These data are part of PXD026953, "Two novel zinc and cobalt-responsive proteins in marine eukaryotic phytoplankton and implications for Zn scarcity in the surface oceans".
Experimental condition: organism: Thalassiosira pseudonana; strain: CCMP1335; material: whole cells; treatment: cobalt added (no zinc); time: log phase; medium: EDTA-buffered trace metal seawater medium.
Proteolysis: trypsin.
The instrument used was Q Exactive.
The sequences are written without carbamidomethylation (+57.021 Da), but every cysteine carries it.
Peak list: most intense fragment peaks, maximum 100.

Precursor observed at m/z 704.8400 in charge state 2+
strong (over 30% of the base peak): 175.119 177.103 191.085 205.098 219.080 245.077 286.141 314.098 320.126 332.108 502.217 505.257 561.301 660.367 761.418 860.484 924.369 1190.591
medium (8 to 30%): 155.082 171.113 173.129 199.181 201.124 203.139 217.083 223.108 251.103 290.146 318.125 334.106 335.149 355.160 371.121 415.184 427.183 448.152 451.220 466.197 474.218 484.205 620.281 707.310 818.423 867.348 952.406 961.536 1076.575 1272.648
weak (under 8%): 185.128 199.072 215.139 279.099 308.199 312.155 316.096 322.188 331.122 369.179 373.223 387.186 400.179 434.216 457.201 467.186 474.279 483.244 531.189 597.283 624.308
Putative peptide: M[Oxidation]ADNTVTVSAIDR (0.99)
Elemental formula: C56H97N17O23S; Intensity explained: 32%; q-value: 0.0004; Protein: Uncharacterized protein (THAPSDRAFT_25159, B8LCQ6); Neutral mass: 1407.665 Da; Order not fixed by the main ion series: M1-A2, S9-I11
Matched peaks: 155.08 b2-CH4SO; 175.12 y1; 191.09 a2; 219.08 b2; 290.15 y2; 316.10 b3-H2O; 334.11 b3; 387.19 int(SAID); 448.15 b4; 531.19 b5-H2O; 561.30 y5; 660.37 y6; 761.42 y7; 860.48 y8; 961.54 y9; 1190.59 y11
Another precursor seems to contribute: GFDYGCSDAVCR, 2+, precursor 703.78. Ions: 205.10 b2; 320.13 b3; 335.15 y2; 434.22 y3; 505.26 y4; 620.28 y5; 867.35 y7; 924.37 y8